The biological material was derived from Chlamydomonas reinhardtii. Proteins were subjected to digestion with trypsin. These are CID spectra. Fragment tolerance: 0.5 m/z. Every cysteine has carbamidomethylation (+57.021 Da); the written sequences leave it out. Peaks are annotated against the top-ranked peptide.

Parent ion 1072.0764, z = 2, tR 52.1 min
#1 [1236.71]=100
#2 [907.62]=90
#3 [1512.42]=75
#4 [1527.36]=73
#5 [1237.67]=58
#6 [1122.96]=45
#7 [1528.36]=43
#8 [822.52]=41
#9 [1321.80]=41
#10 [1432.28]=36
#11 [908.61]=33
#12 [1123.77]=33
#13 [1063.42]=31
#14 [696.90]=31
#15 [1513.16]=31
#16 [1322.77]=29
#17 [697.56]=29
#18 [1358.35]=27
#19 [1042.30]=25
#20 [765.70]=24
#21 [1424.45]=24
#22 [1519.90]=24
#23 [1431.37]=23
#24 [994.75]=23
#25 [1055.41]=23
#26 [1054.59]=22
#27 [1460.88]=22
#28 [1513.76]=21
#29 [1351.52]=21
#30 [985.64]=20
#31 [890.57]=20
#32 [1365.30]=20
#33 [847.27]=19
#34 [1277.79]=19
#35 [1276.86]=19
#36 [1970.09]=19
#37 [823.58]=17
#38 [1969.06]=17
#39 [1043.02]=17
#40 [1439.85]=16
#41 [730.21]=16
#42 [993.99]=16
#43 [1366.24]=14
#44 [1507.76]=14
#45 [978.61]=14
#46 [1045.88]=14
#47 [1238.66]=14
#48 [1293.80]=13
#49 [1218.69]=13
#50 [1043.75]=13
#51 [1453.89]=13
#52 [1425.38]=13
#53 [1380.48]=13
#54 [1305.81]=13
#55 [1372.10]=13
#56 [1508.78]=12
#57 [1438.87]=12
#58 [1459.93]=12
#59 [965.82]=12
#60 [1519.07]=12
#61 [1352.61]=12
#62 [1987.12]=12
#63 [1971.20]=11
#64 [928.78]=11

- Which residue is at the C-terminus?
  That is arginine (R).

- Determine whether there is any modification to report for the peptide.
  Nope.

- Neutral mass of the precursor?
  The expression (m/z − 1.00728) × 2 evaluates to 2142.138 Da.

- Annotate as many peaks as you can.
  y6 822.52
y9 1236.71
y10 1351.52
y12 1507.76
y16^2+ 965.82
y17 1987.12
b9 907.62
b12 1321.80
b13^2+ 730.21
b14^2+ 765.70
b15^2+ 847.27
b16^2+ 928.78
b17 1969.06
y9-H2O 1218.69
b9-NH3 890.57
a12 1293.80
precursor-H2O^2+ 1063.42
y6 isotope 823.58
b9 isotope 908.61
y9 isotope 1237.67
b12 isotope 1322.77
y10 isotope 1352.61
y12 isotope 1508.78
b17 isotope 1970.09

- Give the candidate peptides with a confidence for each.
  1) RGVPILGVDVWEHAYYLR [99%]

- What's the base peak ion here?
  Identity of m/z 1236.71: y9 - the last 9 residues (VWEHAYYLR), charge 1+.